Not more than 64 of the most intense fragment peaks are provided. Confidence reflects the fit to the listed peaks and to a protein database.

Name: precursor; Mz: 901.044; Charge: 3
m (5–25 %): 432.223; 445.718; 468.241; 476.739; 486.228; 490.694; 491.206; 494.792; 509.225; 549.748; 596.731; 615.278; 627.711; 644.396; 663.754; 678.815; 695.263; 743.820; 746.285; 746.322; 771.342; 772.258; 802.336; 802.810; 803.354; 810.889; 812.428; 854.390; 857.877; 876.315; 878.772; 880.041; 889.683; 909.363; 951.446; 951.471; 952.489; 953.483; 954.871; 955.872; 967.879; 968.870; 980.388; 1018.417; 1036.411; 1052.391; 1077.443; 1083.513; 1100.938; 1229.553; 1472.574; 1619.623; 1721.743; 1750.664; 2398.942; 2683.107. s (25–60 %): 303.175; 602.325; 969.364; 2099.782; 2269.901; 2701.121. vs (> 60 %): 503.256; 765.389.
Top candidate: C(cam)RAENDYATEDFM(ox)MWYVAEQR, probability 0.55; C(cam)RAENDYATEDFMM(ox)WYVAEQR, probability 0.45
The fragments leave the site open.
Protein match: Ferritin (SAMN05444388_109126, A0A1M5S586); Residues: 117-137; Precursor neutral mass: 2700.110 Da
Interpreted peaks under the best match:
- y2, 303.175
- y3, 432.223
- y4-NH3, 486.228
- b8^2, 490.694
- y4, 503.256
- b10-H2O^2, 596.731
- y5, 602.325
- y9^2, 615.278
- b6, 746.285
- y11^2, 746.322
- y6, 765.389
- y12-NH3^2, 802.336
- b7, 909.363
- y7, 951.471
- b15^2, 968.870
- b15^2 13C, 969.364
- b8, 980.388
- y9, 1229.553
- b12, 1472.574
- b13, 1619.623
- y13, 1721.743
- b14, 1750.664
- b16, 2099.782
- b18, 2269.901
- b19, 2398.942
- parent, 2701.121

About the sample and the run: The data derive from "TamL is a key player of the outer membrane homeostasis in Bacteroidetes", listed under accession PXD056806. Taxonomy: Flavobacterium johnsoniae. Experimental condition: medium: CYE medium. Enzyme: trypsin. The instrument used was timsTOF Pro.